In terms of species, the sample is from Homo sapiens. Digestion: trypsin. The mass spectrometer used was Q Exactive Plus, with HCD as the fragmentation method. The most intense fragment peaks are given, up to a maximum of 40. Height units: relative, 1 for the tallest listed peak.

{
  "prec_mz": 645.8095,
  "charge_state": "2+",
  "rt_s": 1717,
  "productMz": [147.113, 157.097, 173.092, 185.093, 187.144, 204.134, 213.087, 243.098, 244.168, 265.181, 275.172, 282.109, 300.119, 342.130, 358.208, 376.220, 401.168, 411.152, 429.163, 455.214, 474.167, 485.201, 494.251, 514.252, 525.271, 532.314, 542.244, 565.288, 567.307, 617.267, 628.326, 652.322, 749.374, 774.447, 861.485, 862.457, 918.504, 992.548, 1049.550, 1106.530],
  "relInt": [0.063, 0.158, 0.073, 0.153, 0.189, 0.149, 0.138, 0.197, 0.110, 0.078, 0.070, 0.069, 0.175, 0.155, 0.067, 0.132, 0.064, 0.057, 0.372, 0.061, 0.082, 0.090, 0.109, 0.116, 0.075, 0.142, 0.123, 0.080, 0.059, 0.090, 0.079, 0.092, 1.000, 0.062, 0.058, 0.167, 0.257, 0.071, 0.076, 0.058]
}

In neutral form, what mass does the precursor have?
The value is 1289.604 Da, the product of (m/z − 1.00728) and 2.

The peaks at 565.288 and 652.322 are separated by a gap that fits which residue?
The difference is 87.034, which corresponds to serine (S), residue mass 87.032.

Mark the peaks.
y3 +GGK(+4) at 265.181, y6 +GGD at 494.251, y7 +A at 565.288, y8 +S at 652.322, y9 +P at 749.374, y10 +L at 862.457, y12 +DE at 1106.530, b2 +SP at 185.093, b3 +D at 300.119, b4 +E at 429.163, b5 +L at 542.244, b3-H2O at 282.109, b4-H2O at 411.152, a2 at 157.097, a4 at 401.168, a5 at 514.252, internal PD at 213.087, internal PDE at 342.130, internal PDEL at 455.214, internal PSAGGD at 485.201

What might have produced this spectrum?
SPDELPSAGGDGGK(+4)
Reliability: very high
Other possibilities: none close